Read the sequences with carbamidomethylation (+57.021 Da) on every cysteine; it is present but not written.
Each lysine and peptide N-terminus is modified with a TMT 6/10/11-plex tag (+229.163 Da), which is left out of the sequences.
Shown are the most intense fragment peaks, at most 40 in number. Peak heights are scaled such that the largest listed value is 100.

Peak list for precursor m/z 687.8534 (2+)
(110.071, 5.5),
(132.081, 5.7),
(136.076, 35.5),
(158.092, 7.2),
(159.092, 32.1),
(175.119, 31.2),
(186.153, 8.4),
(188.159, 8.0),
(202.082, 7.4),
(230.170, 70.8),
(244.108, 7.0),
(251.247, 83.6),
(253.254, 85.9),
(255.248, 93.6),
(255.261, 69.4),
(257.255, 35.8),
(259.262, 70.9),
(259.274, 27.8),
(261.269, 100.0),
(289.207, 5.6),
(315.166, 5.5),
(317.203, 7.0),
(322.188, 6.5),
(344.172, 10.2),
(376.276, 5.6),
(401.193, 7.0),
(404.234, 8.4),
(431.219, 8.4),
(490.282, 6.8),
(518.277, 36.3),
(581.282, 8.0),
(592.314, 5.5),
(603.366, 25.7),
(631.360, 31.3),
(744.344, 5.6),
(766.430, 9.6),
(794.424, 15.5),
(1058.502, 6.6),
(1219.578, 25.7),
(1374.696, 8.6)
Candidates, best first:
* SSNLYYGWR [0.99]
Modified residues: only the fixed ones
Chemical formula: C61[13C]4H92N15[15N]O17
Calculated monoisotopic mass: 1373.6931 Da
Explained intensity: 36%
Backbone bonds with an ion: 6 of 8
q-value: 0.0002
Precursor neutral mass: 1373.692 Da
Order taken from the database: Y6-W8
Annotation: 136.076 is Y immonium, 158.092 is y1-NH3, 159.092 is W immonium, 175.119 is y1, 230.170 is intact tag, 289.207 is a1, 315.166 is SNL internal, 317.203 is b1, 344.172 is y2-NH3, 401.193 is y3-NH3, 404.234 is b2, 490.282 is a3, 518.277 is b3, 581.282 is y4, 603.366 is a4, 631.360 is b4, 744.344 is y5, 766.430 is a5, 794.424 is b5, 1058.502 is y8, 1374.696 is precursor

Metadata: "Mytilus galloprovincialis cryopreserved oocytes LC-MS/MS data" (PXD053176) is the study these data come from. The sample under study is from Mytilus galloprovincialis. Sample conditions: material: oocytes; multiplexed conditions: seawater control, DMSO 1.5 M, ethylene glycol 1.5 M, each cryoprotectant with flash freezing or monitored slow freezing; fraction: 5. enzyme=trypsin. MS used: LTQ Orbitrap Elite.